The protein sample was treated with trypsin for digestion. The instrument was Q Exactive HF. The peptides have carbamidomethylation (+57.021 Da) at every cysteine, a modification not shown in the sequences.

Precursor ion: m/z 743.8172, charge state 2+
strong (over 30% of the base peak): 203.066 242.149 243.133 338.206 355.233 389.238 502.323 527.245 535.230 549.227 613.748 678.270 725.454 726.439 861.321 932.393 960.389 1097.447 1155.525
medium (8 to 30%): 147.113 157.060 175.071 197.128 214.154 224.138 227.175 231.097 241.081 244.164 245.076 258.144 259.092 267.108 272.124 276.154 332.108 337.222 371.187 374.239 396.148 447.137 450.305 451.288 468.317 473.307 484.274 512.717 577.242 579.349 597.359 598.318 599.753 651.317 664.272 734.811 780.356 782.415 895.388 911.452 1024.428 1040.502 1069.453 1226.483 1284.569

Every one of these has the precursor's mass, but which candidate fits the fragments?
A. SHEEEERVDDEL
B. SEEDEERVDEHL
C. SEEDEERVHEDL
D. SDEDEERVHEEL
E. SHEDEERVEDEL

D.

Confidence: 0.99
Fragment assignments: 175.071 a2, 203.066 b2, 243.133 y2-H2O, 332.108 b3, 396.148 internal HEE, 447.137 b4, 527.245 y4, 549.227 b9^2, 613.748 b10^2, 678.270 b11^2, 734.811 p-H2O^2, 782.415 y6, 861.321 b7, 911.452 y7, 932.393 a8, 960.389 b8, 1040.502 y8, 1069.453 a9, 1097.447 b9, 1155.525 y9, 1226.483 b10, 1284.569 y10